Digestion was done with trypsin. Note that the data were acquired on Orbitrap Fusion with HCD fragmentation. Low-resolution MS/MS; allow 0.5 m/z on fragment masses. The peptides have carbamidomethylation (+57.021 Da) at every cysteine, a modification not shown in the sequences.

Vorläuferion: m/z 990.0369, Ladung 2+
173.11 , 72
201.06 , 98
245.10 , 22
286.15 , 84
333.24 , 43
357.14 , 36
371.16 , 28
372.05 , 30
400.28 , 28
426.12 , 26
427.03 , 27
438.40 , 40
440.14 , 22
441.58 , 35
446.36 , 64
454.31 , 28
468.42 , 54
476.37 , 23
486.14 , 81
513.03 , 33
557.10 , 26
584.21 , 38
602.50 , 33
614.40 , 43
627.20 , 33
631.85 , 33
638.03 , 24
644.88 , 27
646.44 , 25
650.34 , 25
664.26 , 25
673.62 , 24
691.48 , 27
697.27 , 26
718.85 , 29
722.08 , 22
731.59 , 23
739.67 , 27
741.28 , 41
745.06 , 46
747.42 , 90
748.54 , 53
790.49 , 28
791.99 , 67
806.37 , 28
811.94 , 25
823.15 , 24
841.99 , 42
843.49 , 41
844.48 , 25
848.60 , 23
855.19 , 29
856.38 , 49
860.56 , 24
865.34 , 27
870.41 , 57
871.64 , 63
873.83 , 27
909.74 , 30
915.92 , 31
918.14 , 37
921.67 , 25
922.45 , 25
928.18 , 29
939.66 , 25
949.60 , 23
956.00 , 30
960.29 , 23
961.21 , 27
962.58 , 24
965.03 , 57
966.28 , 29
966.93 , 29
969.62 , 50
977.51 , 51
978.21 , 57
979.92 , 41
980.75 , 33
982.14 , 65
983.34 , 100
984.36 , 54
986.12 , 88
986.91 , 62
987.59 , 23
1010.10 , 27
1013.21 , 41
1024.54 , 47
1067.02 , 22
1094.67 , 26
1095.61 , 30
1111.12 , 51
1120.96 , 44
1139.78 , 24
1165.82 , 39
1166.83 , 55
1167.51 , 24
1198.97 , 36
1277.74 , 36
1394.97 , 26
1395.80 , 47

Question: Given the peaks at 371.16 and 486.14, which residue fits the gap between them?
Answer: With a residue mass of 115.03, aspartate (D) matches the gap of 114.98.

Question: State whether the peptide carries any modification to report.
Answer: Negative.

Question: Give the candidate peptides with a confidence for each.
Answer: TVIGDVTQAAYLGPFLWK (prob. 99%)

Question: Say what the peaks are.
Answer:
173.11  a(2)
201.06  b(2)
286.15  a(3)
333.24  y(2)
371.16  b(4)
446.36  y(3)
486.14  b(5)
747.42  y(6)
748.54  y(6) M+1
860.56  y(7)
939.66  y(17)²⁺
1094.67  y(9)
1165.82  y(10)

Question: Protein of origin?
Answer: Urea ABC transporter substrate-binding protein (urtA, A0AAX3WAG2), residues 326 to 343 (not unique: other genes encoding it, 1).

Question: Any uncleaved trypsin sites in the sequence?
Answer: No.